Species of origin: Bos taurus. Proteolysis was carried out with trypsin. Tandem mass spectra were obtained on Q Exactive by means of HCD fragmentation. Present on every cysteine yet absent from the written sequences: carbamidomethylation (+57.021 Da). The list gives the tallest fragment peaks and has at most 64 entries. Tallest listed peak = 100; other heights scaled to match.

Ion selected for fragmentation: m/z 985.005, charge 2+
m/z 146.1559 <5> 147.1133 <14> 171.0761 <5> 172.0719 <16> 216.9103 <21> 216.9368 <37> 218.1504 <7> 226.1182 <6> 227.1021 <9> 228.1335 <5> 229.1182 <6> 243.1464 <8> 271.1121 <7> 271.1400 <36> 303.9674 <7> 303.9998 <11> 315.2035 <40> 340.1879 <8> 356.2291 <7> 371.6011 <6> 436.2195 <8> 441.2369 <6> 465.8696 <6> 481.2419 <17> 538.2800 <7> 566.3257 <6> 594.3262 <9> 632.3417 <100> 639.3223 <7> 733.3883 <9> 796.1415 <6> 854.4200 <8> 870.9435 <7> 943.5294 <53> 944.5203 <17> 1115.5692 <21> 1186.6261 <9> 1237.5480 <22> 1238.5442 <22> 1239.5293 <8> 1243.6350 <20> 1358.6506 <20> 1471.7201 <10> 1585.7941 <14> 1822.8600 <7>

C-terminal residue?
The residue is lysine (K).

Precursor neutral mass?
1967.995 Da. Working: subtract the proton mass 1.00728 from the m/z, then multiply by 2.

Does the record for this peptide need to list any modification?
None.

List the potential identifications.
GNVLNLDGAGDPLTPGYPAK (0.99)

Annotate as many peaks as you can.
147.1133 -> y1, 172.0719 -> b2, 218.1504 -> y2, 228.1335 -> internal LN, 229.1182 -> internal LD, 243.1464 -> a3, 271.1400 -> b3, 315.2035 -> y3, 481.2419 -> b5-NH3, 594.3262 -> b6-NH3, 632.3417 -> y6, 733.3883 -> y7, 943.5294 -> y9, 1115.5692 -> y11, 1186.6261 -> y12, 1243.6350 -> y13, 1358.6506 -> y14, 1585.7941 -> y16